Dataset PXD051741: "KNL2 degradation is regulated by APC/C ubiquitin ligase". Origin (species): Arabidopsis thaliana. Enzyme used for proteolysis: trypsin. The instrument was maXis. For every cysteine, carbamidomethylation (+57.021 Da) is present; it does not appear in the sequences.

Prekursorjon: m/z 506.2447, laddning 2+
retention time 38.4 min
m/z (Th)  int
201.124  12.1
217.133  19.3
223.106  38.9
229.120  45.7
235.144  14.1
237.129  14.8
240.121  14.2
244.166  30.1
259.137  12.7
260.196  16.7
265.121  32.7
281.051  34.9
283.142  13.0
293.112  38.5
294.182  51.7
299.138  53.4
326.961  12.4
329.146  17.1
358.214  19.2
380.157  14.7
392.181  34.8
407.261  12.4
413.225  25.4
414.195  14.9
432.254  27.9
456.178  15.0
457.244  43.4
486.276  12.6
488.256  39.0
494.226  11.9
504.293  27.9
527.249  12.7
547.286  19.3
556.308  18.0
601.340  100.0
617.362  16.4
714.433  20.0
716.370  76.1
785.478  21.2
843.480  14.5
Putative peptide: YYEVYFK
Conf.: high
PTMs: none
Chemical formula: C52H66N8O13
Mass error: -0.1 ppm
Matched intensity: 17%
Bond coverage: 3 of 6
Source protein: DNA replication licensing factor MCM7 (MCM7, P43299)
Observed mass: 1010.475 Da
Residues the ladder does not order: Y1-E3, F6-K7
Fragment annotation: y2+ at 294.182 | y3+ at 457.244 | y4+ at 556.308 | b3+ at 456.178 | a2+ at 299.138